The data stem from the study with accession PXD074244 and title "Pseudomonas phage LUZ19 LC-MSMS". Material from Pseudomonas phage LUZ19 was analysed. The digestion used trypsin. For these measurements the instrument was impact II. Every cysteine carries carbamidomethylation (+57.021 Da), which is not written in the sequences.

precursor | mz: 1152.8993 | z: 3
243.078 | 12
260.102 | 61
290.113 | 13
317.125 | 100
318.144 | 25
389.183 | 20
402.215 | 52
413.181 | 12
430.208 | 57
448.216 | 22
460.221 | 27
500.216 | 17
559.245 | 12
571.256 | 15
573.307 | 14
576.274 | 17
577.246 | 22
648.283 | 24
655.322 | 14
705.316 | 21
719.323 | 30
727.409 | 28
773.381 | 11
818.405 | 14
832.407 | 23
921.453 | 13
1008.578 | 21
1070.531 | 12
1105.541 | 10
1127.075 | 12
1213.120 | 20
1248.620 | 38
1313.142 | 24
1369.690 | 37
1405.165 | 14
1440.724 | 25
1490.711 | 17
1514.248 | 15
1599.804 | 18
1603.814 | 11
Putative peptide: MQGIM[Oxidation]AALEAGDINALHTLGTNVTEALEQWDK
Estimated probability: 0.99
Mods: oxidation on M5; Matched intensity: 78%; Bond coverage: 18 of 31; Precursor neutral mass: 3455.676 Da
Marked peaks:
- y3, 448.216
- y4, 576.274
- y5, 705.316
- y6, 818.405
- y13, 1490.711
- y14, 1603.814
- y16++, 921.453
- y19++, 1070.531
- y20++, 1127.075
- y22++, 1213.120
- y23++, 1248.620
- y24++, 1313.142
- y25++, 1369.690
- y27++, 1440.724
- y28++, 1514.248
- b2, 260.102
- b3, 317.125
- b4, 430.208
- b5, 577.246
- b6, 648.283
- b7, 719.323
- b8, 832.407
- b2-NH3, 243.078
- b4-NH3, 413.181
- b5-H2O, 559.245
- b7-CH4SO, 655.322
- a4, 402.215
- internal GIM[Oxidation]A, 389.183